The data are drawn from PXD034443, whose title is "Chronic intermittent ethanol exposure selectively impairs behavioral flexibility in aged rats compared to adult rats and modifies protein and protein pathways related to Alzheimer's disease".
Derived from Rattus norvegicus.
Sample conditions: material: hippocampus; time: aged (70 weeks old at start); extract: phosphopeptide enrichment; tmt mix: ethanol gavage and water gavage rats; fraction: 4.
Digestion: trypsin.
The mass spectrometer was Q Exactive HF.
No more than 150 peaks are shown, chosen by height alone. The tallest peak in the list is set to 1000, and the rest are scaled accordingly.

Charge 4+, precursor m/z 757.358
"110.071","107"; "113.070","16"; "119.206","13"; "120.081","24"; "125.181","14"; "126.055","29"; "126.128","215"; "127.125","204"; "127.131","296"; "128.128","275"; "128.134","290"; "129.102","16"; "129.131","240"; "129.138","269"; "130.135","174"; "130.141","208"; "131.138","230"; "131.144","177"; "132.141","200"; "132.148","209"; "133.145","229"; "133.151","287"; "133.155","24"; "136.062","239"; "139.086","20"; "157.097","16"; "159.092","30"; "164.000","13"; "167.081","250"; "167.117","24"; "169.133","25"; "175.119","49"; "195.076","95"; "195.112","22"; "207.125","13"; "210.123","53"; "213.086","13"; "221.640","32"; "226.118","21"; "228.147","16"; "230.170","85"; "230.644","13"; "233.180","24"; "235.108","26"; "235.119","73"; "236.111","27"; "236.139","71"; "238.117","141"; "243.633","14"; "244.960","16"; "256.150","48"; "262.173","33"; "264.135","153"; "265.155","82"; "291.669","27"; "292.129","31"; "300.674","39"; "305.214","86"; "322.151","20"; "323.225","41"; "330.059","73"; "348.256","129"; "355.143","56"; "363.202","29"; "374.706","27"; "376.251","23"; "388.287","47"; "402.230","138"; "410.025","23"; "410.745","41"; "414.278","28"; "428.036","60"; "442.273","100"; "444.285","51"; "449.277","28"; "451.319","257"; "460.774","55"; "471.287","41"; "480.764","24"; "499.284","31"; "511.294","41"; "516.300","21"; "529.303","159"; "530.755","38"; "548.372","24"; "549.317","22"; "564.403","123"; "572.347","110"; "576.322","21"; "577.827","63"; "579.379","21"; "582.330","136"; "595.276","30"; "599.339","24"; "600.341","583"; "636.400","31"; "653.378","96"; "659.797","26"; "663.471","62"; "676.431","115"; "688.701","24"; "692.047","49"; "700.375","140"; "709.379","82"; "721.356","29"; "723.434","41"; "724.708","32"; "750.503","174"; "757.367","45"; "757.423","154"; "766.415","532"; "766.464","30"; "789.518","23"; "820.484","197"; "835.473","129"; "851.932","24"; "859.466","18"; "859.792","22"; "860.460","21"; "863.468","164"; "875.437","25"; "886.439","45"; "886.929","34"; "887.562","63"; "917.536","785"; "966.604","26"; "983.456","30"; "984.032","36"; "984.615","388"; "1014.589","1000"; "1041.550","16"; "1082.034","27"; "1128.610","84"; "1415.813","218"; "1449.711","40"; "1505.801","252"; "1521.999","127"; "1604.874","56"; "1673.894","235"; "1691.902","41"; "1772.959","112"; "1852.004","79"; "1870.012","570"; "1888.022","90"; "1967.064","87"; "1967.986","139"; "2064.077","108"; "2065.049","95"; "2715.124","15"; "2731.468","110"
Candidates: {"[TMTpro]-HSAPS[Phospho]PPVS[Phospho]VGS[Phospho]EEHPHSVLK[TMTpro]": "99%"}
Calculated mass: 3025.3998 Da | Matched intensity: 49% | Bond coverage: 10 of 20 | Protein match: Purine-rich element-binding protein gamma (Purg, A6IVT5) | Residues: 156-176 | Neutral mass: 3025.403 Da | Residues whose order the peaks leave open: P4-S9, V10-H15
Marked peaks: 600.341 b3 | 766.415 b5-98 | 984.615 y6 | 127.131 reporter | 128.134 reporter | 133.151 reporter | 128.128 reporter | 129.138 reporter | 451.319 y1 | 1505.801 y11-98 | 129.131 reporter | 131.138 reporter | 133.145 reporter | 126.128 reporter | 132.148 reporter | 130.141 reporter | 127.125 reporter | 132.141 reporter | 131.144 reporter | 130.135 reporter | 750.503 y4 | 863.468 b6-98 | 529.303 b2 | 1967.986 y15-98 | 582.330 b3-18 | 564.403 y2 | 572.347 a3 | 110.071 immonium H | 442.273 b1 | 2065.049 y16-98 | 305.214 whole tag | 265.155 b2(2+) | 887.562 y5 | 663.471 y3 | 1604.874 y12-98 | 444.285 y5(2+) | 256.150 b2-18(2+) | 886.439 y13-98(2+) | 511.294 b2-18 | 300.674 b3(2+) | 221.640 b1(2+) | 414.278 a1 | 291.669 b3-18(2+) | 966.604 y6-18 | 480.764 b7-98(2+) | 851.932 y12(2+) | 133.155 reporter | 322.151 internal PHS